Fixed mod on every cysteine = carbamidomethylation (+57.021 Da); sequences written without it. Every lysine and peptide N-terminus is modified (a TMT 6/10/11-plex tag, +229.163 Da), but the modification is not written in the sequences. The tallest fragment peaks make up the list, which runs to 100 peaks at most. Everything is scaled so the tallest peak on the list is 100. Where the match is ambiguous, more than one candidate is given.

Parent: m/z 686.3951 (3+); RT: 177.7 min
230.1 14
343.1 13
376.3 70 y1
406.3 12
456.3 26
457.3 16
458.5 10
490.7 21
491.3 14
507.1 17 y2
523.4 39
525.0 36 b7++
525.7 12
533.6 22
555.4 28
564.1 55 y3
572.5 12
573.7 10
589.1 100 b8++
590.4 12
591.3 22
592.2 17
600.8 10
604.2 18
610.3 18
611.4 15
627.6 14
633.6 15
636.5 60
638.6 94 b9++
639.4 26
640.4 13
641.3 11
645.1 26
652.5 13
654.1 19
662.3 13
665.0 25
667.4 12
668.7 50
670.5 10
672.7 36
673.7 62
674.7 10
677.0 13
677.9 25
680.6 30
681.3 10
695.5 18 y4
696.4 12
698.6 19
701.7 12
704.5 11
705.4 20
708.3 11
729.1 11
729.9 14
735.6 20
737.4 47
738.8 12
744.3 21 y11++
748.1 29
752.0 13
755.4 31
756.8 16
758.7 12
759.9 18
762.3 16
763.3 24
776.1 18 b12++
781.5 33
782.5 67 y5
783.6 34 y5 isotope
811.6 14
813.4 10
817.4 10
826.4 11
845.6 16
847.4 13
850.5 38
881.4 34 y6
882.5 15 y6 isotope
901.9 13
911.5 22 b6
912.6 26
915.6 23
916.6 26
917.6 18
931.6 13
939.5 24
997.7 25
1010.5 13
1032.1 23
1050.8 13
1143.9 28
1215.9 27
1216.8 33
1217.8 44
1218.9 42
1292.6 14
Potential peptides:
1) NIIELVHQVSMGMK [99%]
PTMs: only the fixed ones
Formula: C85[13C]8H159N21[15N]2O24S2
Theoretical neutral mass: 2056.1579 Da
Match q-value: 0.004
From protein: Tyrosine-protein kinase SYK (SYK, P43405)
Protein's organism: Homo sapiens
Measured neutral mass: 2056.163 Da
Residues whose order the peaks leave open: N1-I3, E4-V6

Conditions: Taxon: Homo sapiens. Brain capillaries lysed in DDM buffer, sonicated, reduced/alkylated, TCA-precipitated, LysC/trypsin digested, TMT 10-plex labelled, pooled, high-pH reversed-phase fractionated into 8 fractions; LC-MS2/MS3 on Orbitrap Fusion. The sample was digested using trypsin. The measurements used Orbitrap Fusion as the mass spectrometer and CID for fragmentation. Fragment tolerance: 0.5 m/z.